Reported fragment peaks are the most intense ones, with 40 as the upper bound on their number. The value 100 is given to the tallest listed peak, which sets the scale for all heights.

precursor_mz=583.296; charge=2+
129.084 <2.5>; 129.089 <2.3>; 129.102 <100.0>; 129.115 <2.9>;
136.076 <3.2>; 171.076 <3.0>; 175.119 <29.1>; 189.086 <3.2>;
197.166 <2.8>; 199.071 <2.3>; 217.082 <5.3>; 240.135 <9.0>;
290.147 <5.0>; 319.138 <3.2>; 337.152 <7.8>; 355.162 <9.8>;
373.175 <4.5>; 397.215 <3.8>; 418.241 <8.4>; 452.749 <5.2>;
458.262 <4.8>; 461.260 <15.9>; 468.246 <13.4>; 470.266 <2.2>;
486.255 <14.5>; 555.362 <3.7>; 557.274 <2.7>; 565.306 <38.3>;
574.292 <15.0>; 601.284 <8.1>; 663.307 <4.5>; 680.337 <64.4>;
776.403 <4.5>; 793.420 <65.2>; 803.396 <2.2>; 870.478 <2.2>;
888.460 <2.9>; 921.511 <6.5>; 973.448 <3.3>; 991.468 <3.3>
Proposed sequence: [+27.9949]-SEKLDFKDR
Posterior probability: 80%
Not ruled out: S[+27.9949]EKLDFKDR [5%]
Positional isomers that this scan does not fully resolve.
Species: Homo sapiens | Precursor neutral mass: 1164.577 Da
Marked peaks, assuming the first:
129.084 <2.5> "?"; 129.089 <2.3> "?"; 129.102 <100.0> "?"; 129.115 <2.9> "immonium R";
136.076 <3.2> "?"; 171.076 <3.0> "?"; 175.119 <29.1> "y1"; 189.086 <3.2> "?";
197.166 <2.8> "?"; 199.071 <2.3> "?"; 217.082 <5.3> "a2"; 240.135 <9.0> "?";
290.147 <5.0> "y2"; 319.138 <3.2> "?"; 337.152 <7.8> "?"; 355.162 <9.8> "b3-H2O";
373.175 <4.5> "b3"; 397.215 <3.8> "y6^2+"; 418.241 <8.4> "y3"; 452.749 <5.2> "y7-NH3^2+";
458.262 <4.8> "a4"; 461.260 <15.9> "y7^2+"; 468.246 <13.4> "b4-H2O"; 470.266 <2.2> "?";
486.255 <14.5> "b4"; 555.362 <3.7> "?"; 557.274 <2.7> "?"; 565.306 <38.3> "y4";
574.292 <15.0> "p-H2O^2+"; 601.284 <8.1> "b5"; 663.307 <4.5> "y5-NH3"; 680.337 <64.4> "y5";
776.403 <4.5> "y6-NH3"; 793.420 <65.2> "y6"; 803.396 <2.2> "?"; 870.478 <2.2> "?";
888.460 <2.9> "?"; 921.511 <6.5> "y7"; 973.448 <3.3> "?"; 991.468 <3.3> "b8"

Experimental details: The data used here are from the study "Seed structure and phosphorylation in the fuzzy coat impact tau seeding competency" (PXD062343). The sample was obtained from Homo sapiens. The digest was prepared with trypsin. Acquisition: HCD on Orbitrap Exploris 480.